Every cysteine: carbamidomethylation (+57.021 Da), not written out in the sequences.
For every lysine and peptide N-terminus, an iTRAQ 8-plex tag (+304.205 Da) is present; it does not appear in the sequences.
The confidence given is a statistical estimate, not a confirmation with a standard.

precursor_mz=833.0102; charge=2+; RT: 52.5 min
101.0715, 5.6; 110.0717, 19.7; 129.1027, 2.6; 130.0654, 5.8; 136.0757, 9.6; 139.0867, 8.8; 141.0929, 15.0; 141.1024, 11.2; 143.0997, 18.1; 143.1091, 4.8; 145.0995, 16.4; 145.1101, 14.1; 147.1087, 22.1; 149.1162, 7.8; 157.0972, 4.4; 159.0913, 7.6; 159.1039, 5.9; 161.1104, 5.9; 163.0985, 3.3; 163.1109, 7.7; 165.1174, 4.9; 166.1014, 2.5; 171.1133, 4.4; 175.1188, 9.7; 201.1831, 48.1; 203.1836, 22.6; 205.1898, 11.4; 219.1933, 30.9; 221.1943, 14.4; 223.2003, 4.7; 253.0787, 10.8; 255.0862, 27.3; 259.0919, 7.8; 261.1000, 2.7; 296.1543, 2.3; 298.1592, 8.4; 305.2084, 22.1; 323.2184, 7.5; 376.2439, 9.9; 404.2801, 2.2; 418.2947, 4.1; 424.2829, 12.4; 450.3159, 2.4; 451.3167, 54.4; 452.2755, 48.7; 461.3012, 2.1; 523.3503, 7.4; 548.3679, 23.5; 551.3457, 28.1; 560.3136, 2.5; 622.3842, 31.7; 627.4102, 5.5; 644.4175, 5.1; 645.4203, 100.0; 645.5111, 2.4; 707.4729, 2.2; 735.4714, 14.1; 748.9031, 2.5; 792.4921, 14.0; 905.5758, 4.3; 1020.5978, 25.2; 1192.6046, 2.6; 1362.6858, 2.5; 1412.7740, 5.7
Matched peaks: [(451.3167, "y1+"), (548.3679, "y2+"), (645.4203, "y3+"), (452.2755, "b1+"), (551.3457, "b2+"), (622.3842, "b3+"), (735.4714, "b4+"), (792.4921, "b5+"), (905.5758, "b6+"), (1020.5978, "b7+"), (627.4102, "y3-H2O+"), (424.2829, "a1+"), (523.3503, "a2+"), (707.4729, "a4+"), (171.1133, "int VA"), (305.2084, "tag ion")]
Leading candidate: FVALGIDPPK
Probability: 0.99
Competing matches: none close
PTMs: only the fixed ones | Formula: C65[13C]14H129N17[15N]2O19 | Theoretical neutral mass: 1664.0123 Da | Precursor error: -3.8 ppm | Explained intensity: 47% | Bond coverage: 9 of 9 | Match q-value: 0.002

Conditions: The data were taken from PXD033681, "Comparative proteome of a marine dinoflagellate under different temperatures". In terms of species, the sample is from Prorocentrum donghaiense. The study asks how temperature changes the proteome of the marine dinoflagellate Prorocentrum donghaiense. Cultures were acclimated semi-continuously at 19, 22, 25 and 28 °C, and two biological replicates per temperature were combined in one iTRAQ 8-plex set that was fractionated before LC-MS/MS. Conditions of this sample: material: cells; medium: K medium in filtered seawater (30 psu); itraq mix: 19, 22, 25 and 28 °C, two biological replicates each. Digested with trypsin. Tandem mass spectra were obtained on Q Exactive by means of HCD fragmentation.